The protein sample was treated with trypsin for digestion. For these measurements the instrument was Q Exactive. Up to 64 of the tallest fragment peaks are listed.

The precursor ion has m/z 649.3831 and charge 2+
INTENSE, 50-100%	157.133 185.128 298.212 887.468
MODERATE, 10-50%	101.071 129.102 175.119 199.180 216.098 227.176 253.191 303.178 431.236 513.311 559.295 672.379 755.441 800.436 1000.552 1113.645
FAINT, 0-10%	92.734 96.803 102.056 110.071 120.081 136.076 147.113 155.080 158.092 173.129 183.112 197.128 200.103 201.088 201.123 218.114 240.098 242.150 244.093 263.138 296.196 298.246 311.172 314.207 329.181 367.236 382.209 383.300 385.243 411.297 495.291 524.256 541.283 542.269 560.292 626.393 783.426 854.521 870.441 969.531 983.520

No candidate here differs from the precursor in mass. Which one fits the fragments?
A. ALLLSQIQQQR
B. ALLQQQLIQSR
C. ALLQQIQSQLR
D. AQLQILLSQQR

A

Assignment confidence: 99%
Fragment annotation: 175.119: y1 | 303.178: y2 | 431.236: y3 | 559.295: y4 | 672.379: y5 | 800.436: y6 | 887.468: y7 | 1000.552: y8 | 1113.645: y9 | 185.128: b2 | 298.212: b3 | 411.297: b4 | 626.393: b6 | 158.092: y1-NH3 | 541.283: y4-H2O | 542.269: y4-NH3 | 870.441: y7-NH3 | 983.520: y8-NH3 | 157.133: a2 | 383.300: a4 | 173.129: internal LS-CO | 183.112: internal LS-H2O | 199.180: internal LL-CO | 201.123: internal LS | 216.098: internal SQ | 227.176: internal LL | 242.150: internal QI | 296.196: internal LLS-H2O | 311.172: internal LSQ-H2O | 314.207: internal LLS | 329.181: internal LSQ | 101.071: Imm-Q